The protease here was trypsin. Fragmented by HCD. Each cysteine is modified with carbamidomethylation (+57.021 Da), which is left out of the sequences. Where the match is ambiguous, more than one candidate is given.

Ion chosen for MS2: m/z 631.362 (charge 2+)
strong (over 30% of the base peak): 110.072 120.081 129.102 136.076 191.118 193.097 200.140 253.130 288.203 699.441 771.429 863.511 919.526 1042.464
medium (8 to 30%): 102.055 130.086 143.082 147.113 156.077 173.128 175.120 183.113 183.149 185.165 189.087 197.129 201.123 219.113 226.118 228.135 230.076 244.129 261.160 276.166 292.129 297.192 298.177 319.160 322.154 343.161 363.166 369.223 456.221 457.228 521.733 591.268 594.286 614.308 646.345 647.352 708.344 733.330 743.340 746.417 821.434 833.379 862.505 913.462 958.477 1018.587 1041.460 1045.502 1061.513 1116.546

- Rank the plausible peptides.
  AATVGYPVAIATK
P(correct): 99%

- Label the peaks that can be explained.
  129.102 = y_1-H2O, 130.086 = y_1-NH3, 136.076 = imm. Y, 143.082 = b_2, 147.113 = y_1, 226.118 = b_3-H2O, 244.129 = b_3, 699.441 = y_7, 862.505 = y_8, 919.526 = y_9, 1018.587 = y_10

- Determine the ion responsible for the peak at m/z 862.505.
  The signal at m/z 862.505 is annotated y_8: the last 8 residues (YPVAIATK), charge 1+.

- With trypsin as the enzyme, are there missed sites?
  The peptide contains none.

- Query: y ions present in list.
  y1, y7, y8, y9 and y10.